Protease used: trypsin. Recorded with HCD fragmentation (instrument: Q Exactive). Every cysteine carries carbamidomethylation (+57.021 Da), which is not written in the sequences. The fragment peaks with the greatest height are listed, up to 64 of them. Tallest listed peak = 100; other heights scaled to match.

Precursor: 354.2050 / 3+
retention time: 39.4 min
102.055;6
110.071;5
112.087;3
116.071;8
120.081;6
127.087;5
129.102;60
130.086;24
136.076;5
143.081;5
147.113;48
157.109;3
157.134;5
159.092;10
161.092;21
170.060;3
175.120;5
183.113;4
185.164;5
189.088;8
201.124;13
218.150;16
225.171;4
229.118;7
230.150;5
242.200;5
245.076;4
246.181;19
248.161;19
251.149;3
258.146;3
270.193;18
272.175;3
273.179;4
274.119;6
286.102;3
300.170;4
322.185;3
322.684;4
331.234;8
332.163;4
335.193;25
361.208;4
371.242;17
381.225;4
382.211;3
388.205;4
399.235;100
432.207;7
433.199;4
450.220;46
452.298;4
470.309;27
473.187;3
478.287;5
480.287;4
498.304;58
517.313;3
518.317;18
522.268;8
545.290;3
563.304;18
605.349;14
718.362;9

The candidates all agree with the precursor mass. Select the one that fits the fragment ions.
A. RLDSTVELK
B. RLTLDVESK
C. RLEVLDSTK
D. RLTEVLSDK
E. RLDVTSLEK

RLEVLDSTK, candidate C. Count the b and y ions that match: 2 for A, 3 for B, 8 for C, 3 for D and 2 for E.

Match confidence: very high
Marked peaks: 147.113: y_1, 248.161: y_2, 335.193: y_3, 450.220: y_4, 563.304: y_5, 270.193: b_2, 399.235: b_3, 498.304: b_4, 129.102: y_1-H2O, 130.086: y_1-NH3, 230.150: y_2-H2O, 116.071: y_2-NH3++, 432.207: y_4-H2O, 545.290: y_5-H2O, 322.684: y_6-H2O++, 127.087: b_2-NH3++, 381.225: b_3-H2O, 382.211: b_3-NH3, 242.200: a_2, 371.242: a_3, 470.309: a_4, 161.092: int. ST-CO, 189.088: int. ST, 201.124: int. EV-CO, 229.118: int. EV, 102.055: imm(E), 112.087: imm(R-NH3)